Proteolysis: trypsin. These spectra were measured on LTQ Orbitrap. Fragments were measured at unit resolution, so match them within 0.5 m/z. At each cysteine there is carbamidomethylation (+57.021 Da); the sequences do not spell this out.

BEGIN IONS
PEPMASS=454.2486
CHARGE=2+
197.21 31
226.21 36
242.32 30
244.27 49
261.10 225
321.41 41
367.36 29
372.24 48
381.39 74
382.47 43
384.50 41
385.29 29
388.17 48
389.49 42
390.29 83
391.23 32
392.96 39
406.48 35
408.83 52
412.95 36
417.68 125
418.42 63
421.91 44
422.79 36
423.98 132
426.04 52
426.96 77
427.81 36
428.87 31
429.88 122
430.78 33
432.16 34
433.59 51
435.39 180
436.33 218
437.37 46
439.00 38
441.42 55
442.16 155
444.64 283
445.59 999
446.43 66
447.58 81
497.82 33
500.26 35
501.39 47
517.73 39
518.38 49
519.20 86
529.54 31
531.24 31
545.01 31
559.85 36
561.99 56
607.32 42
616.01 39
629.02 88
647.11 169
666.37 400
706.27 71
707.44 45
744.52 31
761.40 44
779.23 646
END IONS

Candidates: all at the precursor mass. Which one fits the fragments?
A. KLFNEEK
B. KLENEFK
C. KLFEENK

The answer is KLFEENK, option C. Matched b and y ions: 8 for A, 7 for B and 11 for C.

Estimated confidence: very high
Ion assignments:
| m/z | ion |
|---|---|
| 261.10 | y2 |
| 390.29 | y3 or y6++ |
| 445.59 | parent-H2O++ |
| 500.26 | b4-H2O |
| 518.38 | b4 |
| 519.20 | y4 |
| 647.11 | b5 |
| 666.37 | y5 |
| 779.23 | y6 |